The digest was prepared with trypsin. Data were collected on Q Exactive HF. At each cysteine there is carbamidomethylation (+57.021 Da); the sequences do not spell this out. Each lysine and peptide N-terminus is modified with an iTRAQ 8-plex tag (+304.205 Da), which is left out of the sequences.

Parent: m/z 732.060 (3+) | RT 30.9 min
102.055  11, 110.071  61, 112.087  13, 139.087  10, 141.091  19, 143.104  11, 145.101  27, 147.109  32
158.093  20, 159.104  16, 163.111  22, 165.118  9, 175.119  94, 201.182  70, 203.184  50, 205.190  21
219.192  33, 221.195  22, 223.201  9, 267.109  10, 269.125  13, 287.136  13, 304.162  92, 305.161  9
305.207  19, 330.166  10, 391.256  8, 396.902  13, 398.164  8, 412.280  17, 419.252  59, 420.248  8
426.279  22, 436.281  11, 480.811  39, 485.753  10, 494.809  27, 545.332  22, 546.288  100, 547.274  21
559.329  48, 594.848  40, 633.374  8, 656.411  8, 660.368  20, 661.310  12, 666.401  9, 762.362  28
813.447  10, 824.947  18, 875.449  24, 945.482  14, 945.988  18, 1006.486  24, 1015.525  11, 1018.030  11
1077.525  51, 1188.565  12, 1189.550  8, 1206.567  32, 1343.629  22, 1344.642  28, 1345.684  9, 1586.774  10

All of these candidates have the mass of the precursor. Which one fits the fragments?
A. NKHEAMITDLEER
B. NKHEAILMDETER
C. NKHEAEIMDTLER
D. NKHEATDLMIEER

It's A: NKHEAMITDLEER.

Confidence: very strong
Peaks accounted for: 102.06 = E immonium | 110.07 = H immonium | 112.09 = R-NH3 immonium | 158.09 = y1-NH3 | 175.12 = y1 | 267.11 = internal HE | 287.14 = y2-NH3 | 304.16 = y2 | 330.17 = internal ITD | 391.26 = a1 | 419.25 = b1 | 426.28 = b2²⁺ | 494.81 = b3²⁺ | 546.29 = y4 | 559.33 = b4²⁺ | 594.85 = b5²⁺ | 660.37 = b6²⁺ | 661.31 = y5 | 762.36 = y6 | 824.95 = b9²⁺ | 875.45 = y7 | 1006.49 = y8 | 1077.53 = y9 | 1188.57 = y10-H2O | 1189.55 = y10-NH3 | 1206.57 = y10 | 1343.63 = y11 | 1344.64 = y11 iso1